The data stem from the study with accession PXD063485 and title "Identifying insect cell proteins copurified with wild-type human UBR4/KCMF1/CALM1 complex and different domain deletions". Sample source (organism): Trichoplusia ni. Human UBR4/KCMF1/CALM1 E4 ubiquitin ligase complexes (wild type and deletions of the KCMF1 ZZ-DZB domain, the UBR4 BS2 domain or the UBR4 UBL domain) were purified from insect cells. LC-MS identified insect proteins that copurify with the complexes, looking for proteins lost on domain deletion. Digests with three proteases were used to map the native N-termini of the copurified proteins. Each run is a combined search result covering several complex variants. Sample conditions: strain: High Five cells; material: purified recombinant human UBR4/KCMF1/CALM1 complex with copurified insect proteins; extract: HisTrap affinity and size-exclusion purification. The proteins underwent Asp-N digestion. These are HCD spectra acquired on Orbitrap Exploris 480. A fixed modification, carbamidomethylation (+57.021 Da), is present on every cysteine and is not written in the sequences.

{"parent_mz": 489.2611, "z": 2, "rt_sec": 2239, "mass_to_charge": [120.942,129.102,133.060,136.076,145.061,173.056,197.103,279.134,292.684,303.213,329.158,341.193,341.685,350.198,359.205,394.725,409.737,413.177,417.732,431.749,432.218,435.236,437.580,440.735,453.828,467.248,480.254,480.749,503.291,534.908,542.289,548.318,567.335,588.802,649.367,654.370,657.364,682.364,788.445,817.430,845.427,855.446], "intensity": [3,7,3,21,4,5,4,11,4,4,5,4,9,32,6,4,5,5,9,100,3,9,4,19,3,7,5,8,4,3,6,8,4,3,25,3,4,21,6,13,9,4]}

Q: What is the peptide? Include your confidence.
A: DGRTIRYP
ID confidence: near certain

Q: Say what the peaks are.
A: y2 +YP at 279.13, y3 +R at 435.24, y4 +I at 548.32, y5 +T at 649.37, y7²⁺ +GR at 431.75, b2 +DG at 173.06, b3 +R at 329.16, b6²⁺ +TIR at 350.20, y6-NH3 at 788.45, y6-NH3²⁺ at 394.73, b4-NH3 at 413.18, b6-NH3 at 682.36, b6-H2O²⁺ at 341.19, b6-NH3²⁺ at 341.69, b7-NH3 at 845.43, a2 at 145.06, parent-H2O²⁺ at 480.25, parent-NH3²⁺ at 480.75, immonium Y at 136.08

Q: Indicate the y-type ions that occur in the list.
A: y2, y3, y4, y5 and y7.

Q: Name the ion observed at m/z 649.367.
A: The ion observed at m/z 649.367 is y5. It represents the last 5 residues (TIRYP), charge 1+.

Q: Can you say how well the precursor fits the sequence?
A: m/z (calc) = 489.2618; error = -1.4 ppm.